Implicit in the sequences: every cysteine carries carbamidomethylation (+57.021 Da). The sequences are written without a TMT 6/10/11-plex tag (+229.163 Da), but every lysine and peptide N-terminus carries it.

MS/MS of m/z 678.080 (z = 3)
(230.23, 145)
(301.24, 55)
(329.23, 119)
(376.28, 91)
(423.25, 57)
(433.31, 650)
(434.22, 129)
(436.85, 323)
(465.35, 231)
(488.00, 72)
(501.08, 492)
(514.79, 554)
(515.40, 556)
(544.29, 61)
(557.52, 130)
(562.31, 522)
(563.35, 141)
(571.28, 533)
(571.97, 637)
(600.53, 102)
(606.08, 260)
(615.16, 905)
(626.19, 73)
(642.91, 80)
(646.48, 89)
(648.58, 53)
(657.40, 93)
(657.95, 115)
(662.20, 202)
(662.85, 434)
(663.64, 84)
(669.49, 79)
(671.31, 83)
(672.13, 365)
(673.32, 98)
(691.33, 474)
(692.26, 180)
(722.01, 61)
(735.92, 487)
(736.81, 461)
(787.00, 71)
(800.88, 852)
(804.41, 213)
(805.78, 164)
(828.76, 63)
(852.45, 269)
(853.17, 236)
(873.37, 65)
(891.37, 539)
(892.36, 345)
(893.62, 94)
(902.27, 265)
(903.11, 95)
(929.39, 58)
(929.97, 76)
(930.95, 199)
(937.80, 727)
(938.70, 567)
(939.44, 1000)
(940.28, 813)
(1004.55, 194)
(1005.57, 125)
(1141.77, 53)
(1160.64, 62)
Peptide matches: {"VGKEGVISLEEGK": "99%"}
Modified residues: only the fixed ones
Formula: C82[13C]12H161N18[15N]3O27
Monoisotopic mass: 2031.2184 Da
Share of listed intensity explained: 49%
Order not fixed by the main ion series: G2-E4
Matched peaks:
301.24 → a1
329.23 → b1
376.28 → y1
433.31 → y2
434.22 → y2 isotope
436.85 → b4^2+
465.35 → b5^2+
514.79 → b6^2+
562.31 → y3
563.35 → y3 isotope
571.28 → b7^2+
606.08 → b8-H2O^2+
615.16 → b8^2+
671.31 → b9^2+
691.33 → y4
692.26 → y4 isotope
735.92 → b10^2+
800.88 → b11^2+
804.41 → y5
828.76 → b12^2+
852.45 → y12^2+
873.37 → y6-H2O
891.37 → y6
892.36 → y6 isotope
929.39 → b5
1004.55 → y7
1005.57 → y7 isotope
1141.77 → b7
1160.64 → y9

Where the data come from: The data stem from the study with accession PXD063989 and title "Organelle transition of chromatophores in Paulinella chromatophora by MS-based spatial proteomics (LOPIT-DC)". The sample was sourced from Paulinella chromatophora. Experimental condition: material: cells; channels: 10 differential centrifugation fractions plus whole cell lysate. Protease used: trypsin. Peptides were fragmented with CID and the spectra were recorded on Orbitrap Fusion Lumos. MS2 resolution: low (0.5 m/z tolerance).